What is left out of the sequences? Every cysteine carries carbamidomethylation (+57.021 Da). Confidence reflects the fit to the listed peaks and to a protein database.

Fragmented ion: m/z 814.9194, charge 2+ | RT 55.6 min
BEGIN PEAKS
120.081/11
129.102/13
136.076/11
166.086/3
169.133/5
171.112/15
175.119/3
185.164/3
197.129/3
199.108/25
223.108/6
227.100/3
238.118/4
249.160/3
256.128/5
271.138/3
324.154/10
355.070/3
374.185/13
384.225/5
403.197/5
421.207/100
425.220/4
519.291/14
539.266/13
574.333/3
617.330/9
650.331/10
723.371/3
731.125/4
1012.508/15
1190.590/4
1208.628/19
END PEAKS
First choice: EK(+114.04)QQLAAEPVPTGF
Confidence in the match: fairly confident
Modified residues: a diglycine remnant of ubiquitin on K2
Calculated monoisotopic mass: 1627.8206 Da
Explained intensity: 69%
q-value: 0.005
Protein match: WD repeat-containing protein 41 (Wdr41, Q3UDP0)
Residues: 353-366
Species: Mus musculus
Annotation: y1 +F = 166.086; y2 +G = 223.108; y3 +T = 324.154; y4 +P = 421.207; y6 +PV = 617.330; b8 = 1012.508; b10 +PV = 1208.628; y4-H2O = 403.197; b5-H2O = 723.371; internal-PV-CO = 169.133; internal-PT-CO = 171.112; internal-PV = 197.129; internal-PT = 199.108; internal-PTG-H2O = 238.118; internal-PTG = 256.128; internal-QLAA = 384.225; imm(F) = 120.081

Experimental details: This sample is of Mus musculus origin. Sample details: material: macrophages; treatment: lipopolysaccharide; extract: K-ε-GG ubiquitin remnant peptide enrichment. Digested with trypsin. These are HCD spectra acquired on Q Exactive.